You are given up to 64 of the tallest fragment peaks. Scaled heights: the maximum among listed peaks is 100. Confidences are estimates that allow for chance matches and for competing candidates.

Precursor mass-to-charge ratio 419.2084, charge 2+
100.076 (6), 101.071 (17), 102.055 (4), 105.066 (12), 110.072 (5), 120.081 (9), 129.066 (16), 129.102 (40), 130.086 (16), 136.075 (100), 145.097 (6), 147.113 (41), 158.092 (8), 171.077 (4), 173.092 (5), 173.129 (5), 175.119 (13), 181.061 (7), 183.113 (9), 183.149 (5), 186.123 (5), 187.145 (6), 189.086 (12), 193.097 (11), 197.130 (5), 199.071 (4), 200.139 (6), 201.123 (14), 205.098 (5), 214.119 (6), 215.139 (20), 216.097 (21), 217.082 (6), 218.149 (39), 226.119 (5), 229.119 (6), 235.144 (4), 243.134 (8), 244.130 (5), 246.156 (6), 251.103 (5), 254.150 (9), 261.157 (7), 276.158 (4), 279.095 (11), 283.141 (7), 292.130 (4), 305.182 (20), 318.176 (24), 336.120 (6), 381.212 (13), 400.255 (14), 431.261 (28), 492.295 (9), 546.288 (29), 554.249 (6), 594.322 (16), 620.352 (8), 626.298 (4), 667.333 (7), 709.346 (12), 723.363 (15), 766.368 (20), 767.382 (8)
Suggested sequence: AGYDIGNK
Reliability: 99%
Molecular formula: C36H56N10O13
Calculated mass: 836.4028 Da
Error: -0.7 ppm
Explained intensity: 45%
Cleavages seen: 7 of 7
Observed mass: 836.402 Da
Order not fixed by the main ion series: none
Peaks accounted for:
147.113: y(1)
261.157: y(2)
318.176: y(3)
431.261: y(4)
546.288: y(5)
709.346: y(6)
766.368: y(7)
129.066: b(2)
292.130: b(3)
129.102: y(1)-H2O
130.086: y(1)-NH3
244.130: y(2)-NH3
101.071: a(2)
336.120: internal GYD
136.075: Y immonium

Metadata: The biological material was derived from Arabidopsis thaliana. The study looks for proteins that interact with QQS in Arabidopsis anthers at flower stages 12-15. Anthers from plants overexpressing tagged QQS (35S:QQS-Flag or 35S:QQS-GFP) and from wild type were immunoprecipitated with anti-FLAG or anti-GFP and analysed by MS. Wild type serves as the background control for each tag. Sample conditions: material: anthers; time: flower stage 12-15; genotype: wild type; extract: anti-FLAG immunoprecipitation. Proteins were proteolysed with trypsin. The fragmentation method was HCD, and the measurements were made on LTQ.